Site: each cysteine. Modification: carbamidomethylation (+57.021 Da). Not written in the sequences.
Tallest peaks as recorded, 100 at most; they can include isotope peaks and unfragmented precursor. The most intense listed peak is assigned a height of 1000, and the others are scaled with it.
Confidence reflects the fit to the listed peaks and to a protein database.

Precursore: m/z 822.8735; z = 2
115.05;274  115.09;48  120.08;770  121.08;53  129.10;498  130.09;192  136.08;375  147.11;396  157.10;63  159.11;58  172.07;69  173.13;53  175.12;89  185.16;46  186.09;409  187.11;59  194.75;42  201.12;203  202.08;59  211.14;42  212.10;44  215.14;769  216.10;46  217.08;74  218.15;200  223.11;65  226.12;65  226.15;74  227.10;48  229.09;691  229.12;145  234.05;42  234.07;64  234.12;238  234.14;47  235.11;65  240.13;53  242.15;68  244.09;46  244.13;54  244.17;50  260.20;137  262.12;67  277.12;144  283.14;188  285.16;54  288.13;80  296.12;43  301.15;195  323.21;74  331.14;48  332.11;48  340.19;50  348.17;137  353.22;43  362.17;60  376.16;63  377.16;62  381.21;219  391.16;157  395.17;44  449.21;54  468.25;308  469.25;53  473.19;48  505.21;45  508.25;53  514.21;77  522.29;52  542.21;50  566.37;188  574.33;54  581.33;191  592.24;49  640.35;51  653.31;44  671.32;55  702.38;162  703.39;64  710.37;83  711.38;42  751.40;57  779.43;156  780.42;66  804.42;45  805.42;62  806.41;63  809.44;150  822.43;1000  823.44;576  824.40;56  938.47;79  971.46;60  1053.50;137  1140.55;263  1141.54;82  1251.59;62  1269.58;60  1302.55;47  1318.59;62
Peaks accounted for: [(115.05, "b1"), (120.08, "imm F"), (121.08, "imm F iso1"), (129.10, "y1-H2O"), (130.09, "y1-NH3"), (136.08, "imm Y"), (147.11, "y1"), (201.12, "y2-NH3"), (217.08, "internal ES"), (218.15, "y2"), (229.09, "b2"), (229.12, "internal EV"), (234.12, "internal NF-CO"), (235.11, "internal YA"), (262.12, "internal NF"), (277.12, "internal FE"), (332.11, "internal ESD"), (348.17, "a3"), (376.16, "b3"), (381.21, "y3"), (391.16, "internal NFE"), (468.25, "y4"), (469.25, "y4 iso1"), (473.19, "internal DEVE"), (505.21, "b4"), (581.33, "y5"), (592.24, "b5"), (710.37, "y6"), (711.38, "y6 iso1"), (809.44, "y7"), (938.47, "y8"), (1053.50, "y9"), (1140.55, "y10"), (1251.59, "y11-H2O"), (1269.58, "y11")]
Plausible peptides:
1) (+43.01)-ANFESDEVELSYAK	very strong
PTMs: carbamylation on the N-terminus
Monoisotopic mass: 1643.7315 Da
Explained intensity: 49%
Source protein: Heterogeneous nuclear ribonucleoprotein U (HNRNPU, Q00839)
Position in protein: 410-423
Taxon: Homo sapiens
Stretches of unproven order: none

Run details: The sample is from Homo sapiens. Recorded for this sample: material: lung tissue; clinical group: lung squamous cell carcinoma tumor; method: label-free LC-MS/MS, Q Exactive, basic reversed-phase fractionation; fraction: bRPLC fraction 01. Peptide fragmentation: HCD.